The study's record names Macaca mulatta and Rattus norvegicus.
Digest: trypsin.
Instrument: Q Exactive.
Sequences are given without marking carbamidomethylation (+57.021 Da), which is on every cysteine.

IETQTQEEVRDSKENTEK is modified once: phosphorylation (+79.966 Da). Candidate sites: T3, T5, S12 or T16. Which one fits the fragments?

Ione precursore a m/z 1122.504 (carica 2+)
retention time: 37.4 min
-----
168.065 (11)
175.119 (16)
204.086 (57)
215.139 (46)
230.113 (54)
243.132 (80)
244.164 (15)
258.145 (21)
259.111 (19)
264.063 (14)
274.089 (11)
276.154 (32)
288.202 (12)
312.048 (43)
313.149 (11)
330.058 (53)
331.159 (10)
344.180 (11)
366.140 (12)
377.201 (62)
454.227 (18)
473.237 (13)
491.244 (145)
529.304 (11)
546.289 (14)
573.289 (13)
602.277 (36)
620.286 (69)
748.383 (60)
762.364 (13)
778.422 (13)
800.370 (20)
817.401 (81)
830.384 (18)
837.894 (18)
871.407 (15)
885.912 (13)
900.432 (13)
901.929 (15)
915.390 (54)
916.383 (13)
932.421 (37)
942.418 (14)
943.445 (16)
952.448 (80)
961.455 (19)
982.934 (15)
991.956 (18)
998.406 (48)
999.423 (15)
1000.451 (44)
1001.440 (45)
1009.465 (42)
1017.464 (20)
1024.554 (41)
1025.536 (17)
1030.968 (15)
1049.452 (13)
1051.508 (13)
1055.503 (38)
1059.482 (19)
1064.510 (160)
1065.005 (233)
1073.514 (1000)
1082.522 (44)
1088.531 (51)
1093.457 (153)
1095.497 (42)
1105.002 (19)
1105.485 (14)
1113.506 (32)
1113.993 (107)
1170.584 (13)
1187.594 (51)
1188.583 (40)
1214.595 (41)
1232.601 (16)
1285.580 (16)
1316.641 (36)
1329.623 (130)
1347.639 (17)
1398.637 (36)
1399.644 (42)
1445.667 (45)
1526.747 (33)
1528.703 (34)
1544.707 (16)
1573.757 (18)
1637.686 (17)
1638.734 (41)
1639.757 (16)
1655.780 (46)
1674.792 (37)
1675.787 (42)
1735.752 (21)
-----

Site assignment: S12 (IETQTQEEVRDS[Phospho]KENTEK). Judged by y3 at 377.201, y4 at 491.244 and y5 at 620.286, the fit is to S12 and not to T16. The ion evidence from y7 at 915.390, b10 at 1214.595 and b11 at 1329.623 matches a modified S12 and not a modification on T5. Putting the modification on S12 matches y7 at 915.390, b10 at 1214.595 and b11 at 1329.623; putting it on T3 does not.

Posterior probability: 99%
Annotated peaks: 215.139 a2 | 230.113 internal TQ | 243.132 b2 | 258.145 y2-H2O | 276.154 y2 | 313.149 internal TQT-H2O | 331.159 internal TQT | 344.180 b3 | 377.201 y3 | 454.227 b4-H2O | 473.237 y4-H2O | 491.244 y4 | 573.289 b5 | 602.277 y5-H2O | 620.286 y5 | 748.383 y6 | 817.401 y7-H3PO4 | 830.384 b7 | 837.894 y14-H3PO4²⁺ | 901.929 y15-H3PO4²⁺ | 915.390 y7 | 932.421 y8-H3PO4 | 952.448 y16-H3PO4²⁺ | 1000.451 b17-H3PO4²⁺ | 1001.440 y16²⁺ | 1049.452 b17²⁺ | 1073.514 parent-H3PO4²⁺ | 1088.531 y9-H3PO4 | 1113.506 parent-H2O²⁺ | 1113.993 parent-NH3²⁺ | 1187.594 y10-H3PO4 | 1214.595 b10 | 1285.580 y10 | 1316.641 y11-H3PO4 | 1329.623 b11 | 1398.637 b12-H3PO4 | 1399.644 b12-H3PO4 isotope | 1445.667 y12-H3PO4 | 1526.747 b13-H3PO4 | 1573.757 y13-H3PO4 | 1655.780 b14-H3PO4 | 1674.792 y14-H3PO4 | 1675.787 y14-H3PO4 isotope | 1735.752 b14-H2O